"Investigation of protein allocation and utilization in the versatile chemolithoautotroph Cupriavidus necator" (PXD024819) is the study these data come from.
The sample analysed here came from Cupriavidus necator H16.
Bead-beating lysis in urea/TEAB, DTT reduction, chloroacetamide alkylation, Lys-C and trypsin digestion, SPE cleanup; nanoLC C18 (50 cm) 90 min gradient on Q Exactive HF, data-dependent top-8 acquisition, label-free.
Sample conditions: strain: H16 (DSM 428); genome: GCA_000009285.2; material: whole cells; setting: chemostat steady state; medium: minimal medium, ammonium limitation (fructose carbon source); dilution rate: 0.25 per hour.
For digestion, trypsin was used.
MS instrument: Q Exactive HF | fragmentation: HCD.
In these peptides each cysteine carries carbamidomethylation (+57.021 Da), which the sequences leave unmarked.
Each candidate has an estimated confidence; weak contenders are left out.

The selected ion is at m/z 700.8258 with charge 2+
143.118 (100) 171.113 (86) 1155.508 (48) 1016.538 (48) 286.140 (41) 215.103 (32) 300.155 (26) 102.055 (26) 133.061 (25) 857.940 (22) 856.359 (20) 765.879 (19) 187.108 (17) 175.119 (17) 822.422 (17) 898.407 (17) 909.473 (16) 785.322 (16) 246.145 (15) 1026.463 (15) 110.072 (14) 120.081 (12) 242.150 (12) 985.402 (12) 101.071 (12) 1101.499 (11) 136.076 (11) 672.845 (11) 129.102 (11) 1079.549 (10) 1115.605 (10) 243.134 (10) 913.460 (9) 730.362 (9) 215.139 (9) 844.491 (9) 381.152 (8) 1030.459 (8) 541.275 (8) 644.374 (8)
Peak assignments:
- y2 +GG, 133.061
- y3 +L, 246.145
- y10, 1030.459
- y11 +A, 1101.499
- b2 +GL, 171.113
- b3 +E, 300.155
- b9, 898.407
- b10 +Q, 1026.463
- b11 +E, 1155.508
- a2, 143.118
- int. LE-CO, 215.139
- int. LE, 243.134
- int. AN[+0.9840]GH, 381.152
- Imm-Q, 101.071
- Imm-E, 102.055
- Imm-H, 110.072
- Imm-F, 120.081
Hits:
1) GLEAN[+0.9840]GHAFQELGG - 95%
Modifications: deamidation on N5
Chemical formula: C60H89N17O22
Calculated mass: 1399.6368 Da
Precursor mass error: +0.2 ppm
Intensity explained: 53%
Cleavages seen: 7 of 13
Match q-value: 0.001
Protein's organism: Cupriavidus necator